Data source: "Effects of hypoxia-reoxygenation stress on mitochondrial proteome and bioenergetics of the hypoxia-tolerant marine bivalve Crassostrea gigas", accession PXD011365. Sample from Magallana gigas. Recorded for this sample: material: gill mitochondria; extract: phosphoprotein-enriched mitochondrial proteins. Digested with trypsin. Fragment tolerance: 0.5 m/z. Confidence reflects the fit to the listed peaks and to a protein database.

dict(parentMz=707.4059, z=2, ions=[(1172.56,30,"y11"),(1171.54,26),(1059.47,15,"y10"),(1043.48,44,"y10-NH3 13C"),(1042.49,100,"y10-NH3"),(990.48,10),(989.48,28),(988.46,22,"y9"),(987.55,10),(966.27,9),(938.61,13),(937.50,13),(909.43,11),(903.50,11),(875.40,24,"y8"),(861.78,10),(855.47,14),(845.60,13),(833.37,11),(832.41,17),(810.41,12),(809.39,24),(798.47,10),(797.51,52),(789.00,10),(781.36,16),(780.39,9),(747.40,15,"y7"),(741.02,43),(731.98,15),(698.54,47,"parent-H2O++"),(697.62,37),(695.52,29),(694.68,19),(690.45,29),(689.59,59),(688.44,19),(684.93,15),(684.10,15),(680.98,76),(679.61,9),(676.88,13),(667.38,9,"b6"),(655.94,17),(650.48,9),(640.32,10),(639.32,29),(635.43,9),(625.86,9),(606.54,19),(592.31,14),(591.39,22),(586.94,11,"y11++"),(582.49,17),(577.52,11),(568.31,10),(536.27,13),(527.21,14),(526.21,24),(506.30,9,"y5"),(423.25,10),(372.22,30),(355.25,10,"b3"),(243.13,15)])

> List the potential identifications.
LQLALQQINSTGK
Posterior probability: 85%
Alternatives: LKALRESEDKPK [5%]
More than one peptide fits the precursor and some of the fragments.